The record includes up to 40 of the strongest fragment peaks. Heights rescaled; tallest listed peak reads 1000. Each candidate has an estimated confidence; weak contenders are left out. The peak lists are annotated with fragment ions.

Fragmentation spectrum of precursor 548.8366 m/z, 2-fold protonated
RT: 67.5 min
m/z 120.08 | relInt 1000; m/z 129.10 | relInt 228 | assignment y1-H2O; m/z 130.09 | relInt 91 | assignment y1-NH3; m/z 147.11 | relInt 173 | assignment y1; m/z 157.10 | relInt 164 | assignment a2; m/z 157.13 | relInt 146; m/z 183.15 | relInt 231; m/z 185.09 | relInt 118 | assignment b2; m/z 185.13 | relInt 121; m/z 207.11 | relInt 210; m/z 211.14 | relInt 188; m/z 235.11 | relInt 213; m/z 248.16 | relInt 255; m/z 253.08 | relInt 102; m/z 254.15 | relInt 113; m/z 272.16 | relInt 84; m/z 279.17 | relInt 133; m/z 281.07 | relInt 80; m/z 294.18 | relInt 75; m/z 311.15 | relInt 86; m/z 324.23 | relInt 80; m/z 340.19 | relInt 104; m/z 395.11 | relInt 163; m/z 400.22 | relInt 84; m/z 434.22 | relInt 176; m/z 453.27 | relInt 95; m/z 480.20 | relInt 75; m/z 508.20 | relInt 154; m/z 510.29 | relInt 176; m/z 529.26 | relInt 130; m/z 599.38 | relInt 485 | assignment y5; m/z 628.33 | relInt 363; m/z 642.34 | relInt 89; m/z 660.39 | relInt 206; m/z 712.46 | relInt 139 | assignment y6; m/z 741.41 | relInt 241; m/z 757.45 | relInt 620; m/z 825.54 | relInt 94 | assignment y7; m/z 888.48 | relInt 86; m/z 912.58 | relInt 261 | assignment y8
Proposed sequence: SPSLIPEILK (confidence 99%)
Modified residues: none | Chemical formula: C51H89N11O15 | Error: +4.3 ppm | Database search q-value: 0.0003 | Measured neutral mass: 1095.659 Da | Order not fixed by the main ion series: S1-P2, P6-L9

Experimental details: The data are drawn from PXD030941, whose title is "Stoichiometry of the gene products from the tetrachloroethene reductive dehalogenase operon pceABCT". Enzyme used for proteolysis: trypsin. Mass spectrometer: Orbitrap Exploris 480.